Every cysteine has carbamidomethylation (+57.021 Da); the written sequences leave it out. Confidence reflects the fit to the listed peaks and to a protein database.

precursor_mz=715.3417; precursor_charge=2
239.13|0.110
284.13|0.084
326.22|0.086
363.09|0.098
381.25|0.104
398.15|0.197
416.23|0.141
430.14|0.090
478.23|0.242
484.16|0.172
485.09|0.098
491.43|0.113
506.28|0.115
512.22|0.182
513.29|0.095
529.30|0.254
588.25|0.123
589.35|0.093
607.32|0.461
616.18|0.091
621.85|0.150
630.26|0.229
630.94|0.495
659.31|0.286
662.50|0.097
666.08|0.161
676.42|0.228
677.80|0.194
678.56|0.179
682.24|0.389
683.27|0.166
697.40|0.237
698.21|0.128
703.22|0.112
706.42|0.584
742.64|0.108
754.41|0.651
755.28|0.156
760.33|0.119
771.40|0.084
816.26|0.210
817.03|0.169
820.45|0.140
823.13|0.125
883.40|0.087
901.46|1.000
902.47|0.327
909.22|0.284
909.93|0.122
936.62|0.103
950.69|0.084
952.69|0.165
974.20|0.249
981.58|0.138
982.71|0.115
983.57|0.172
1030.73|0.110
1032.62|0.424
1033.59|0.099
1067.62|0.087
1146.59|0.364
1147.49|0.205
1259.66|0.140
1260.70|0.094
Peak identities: 478.23 (y4), 607.32 (y5 +E), 754.41 (y6 +F), 901.46 (y7 +F), 1032.62 (y8 +M), 1146.59 (y9 +N), 1259.66 (y10 +I), 666.08 (y11++ +A), 284.13 (b3 +VAI), 398.15 (b4 +N), 529.30 (b5 +M), 676.42 (b6 +F), 1067.62 (b9 +FED), 883.40 (y7-H2O), 381.25 (b4-NH3), 512.22 (b5-NH3), 659.31 (b6-NH3), 706.42 (parent-H2O++), 755.28 (y6 isotope), 902.47 (y7 isotope), 1033.59 (y8 isotope), 1147.49 (y9 isotope), 1260.70 (y10 isotope)
First choice: VAINMFFEDSTR, 99%
Formula: C63H96N16O20S
Monoisotopic mass: 1428.6708 Da
Precursor mass error: -1.3 ppm
Explained intensity: 50%
Protein's organism: Cutibacterium granulosum
Neutral mass: 1428.669 Da
Residues whose order the peaks leave open: S10-R12

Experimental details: Species of origin: Cutibacterium granulosum DSM 20700. Digestion protease: trypsin. How were the spectra acquired? On Orbitrap Fusion Lumos, using CID. Fragment tolerance: 0.5 m/z.